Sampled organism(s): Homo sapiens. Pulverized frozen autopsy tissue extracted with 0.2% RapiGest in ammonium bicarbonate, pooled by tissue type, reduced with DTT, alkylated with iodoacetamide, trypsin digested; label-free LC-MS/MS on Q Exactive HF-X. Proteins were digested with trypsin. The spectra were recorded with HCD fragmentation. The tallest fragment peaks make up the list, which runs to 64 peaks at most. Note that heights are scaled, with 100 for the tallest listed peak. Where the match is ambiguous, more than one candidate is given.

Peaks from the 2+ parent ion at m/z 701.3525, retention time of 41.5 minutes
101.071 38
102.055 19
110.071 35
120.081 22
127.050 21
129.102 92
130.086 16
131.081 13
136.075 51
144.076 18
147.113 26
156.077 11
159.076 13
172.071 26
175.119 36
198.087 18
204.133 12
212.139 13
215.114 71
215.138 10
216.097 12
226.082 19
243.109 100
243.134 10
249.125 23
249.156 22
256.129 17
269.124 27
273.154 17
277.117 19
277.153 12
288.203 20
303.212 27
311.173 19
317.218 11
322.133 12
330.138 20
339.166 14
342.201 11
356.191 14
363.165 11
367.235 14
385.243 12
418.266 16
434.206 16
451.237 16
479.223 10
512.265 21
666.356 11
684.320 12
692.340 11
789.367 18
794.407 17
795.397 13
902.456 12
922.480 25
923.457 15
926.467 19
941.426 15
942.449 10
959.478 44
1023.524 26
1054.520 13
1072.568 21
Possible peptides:
#1 (+57.02)-SGQLGIQEEDLR (25%)
#2 something else (75%)
Observed mass: 1400.690 Da
Ions assigned:
ion	m/z
y(8)	959.48
imm. Q	101.07
y(1)	175.12
y(9)	1072.57
b(3)	330.14
y(2)	288.20
imm. E	102.06
y(6)	789.37
y(7)	902.46
precursor-H2O^2+	692.34
y(8)-NH3	942.45